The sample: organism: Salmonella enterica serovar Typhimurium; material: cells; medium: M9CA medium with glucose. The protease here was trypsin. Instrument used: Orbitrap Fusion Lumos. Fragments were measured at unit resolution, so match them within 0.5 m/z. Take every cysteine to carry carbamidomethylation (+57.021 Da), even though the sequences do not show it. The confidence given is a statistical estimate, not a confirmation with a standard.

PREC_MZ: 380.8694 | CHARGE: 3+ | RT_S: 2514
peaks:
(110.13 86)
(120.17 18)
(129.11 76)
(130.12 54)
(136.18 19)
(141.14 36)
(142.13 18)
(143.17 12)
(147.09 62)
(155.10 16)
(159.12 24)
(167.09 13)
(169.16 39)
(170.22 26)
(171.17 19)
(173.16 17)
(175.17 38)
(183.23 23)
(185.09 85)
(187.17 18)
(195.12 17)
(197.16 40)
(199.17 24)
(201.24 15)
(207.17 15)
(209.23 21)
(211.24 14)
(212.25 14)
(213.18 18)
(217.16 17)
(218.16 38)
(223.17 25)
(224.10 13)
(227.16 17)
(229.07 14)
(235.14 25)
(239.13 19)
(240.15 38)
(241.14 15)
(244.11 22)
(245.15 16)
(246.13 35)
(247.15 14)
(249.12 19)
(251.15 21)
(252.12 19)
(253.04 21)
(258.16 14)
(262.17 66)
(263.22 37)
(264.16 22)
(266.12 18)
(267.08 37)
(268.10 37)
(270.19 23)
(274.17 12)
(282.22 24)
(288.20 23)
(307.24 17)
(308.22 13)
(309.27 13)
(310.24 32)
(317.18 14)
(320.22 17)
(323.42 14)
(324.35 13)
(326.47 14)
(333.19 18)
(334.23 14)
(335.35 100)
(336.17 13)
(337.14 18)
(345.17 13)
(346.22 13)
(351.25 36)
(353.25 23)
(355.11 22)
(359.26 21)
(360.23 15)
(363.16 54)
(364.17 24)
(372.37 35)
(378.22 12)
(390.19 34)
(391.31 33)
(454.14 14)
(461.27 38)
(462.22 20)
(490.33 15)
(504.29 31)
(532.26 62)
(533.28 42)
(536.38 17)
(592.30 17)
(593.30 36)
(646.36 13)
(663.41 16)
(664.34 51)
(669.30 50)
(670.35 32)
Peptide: INMIHAGAASR
Assignment confidence: 0.95
Also possible: nothing close
Error: -0.5 ppm
Matched intensity: 19%
Cleavages seen: 7 of 10
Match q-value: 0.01
Precursor neutral mass: 1139.586 Da
Order not shown by the fragments: I1-M3, G7-A8
Identified fragments: [(110.13, "H immonium"), (175.17, "y1"), (244.11, "y2-H2O"), (262.17, "y2"), (333.19, "y3"), (335.35, "y7 2+"), (359.26, "b3"), (461.27, "y5"), (532.26, "y6"), (669.30, "y7")]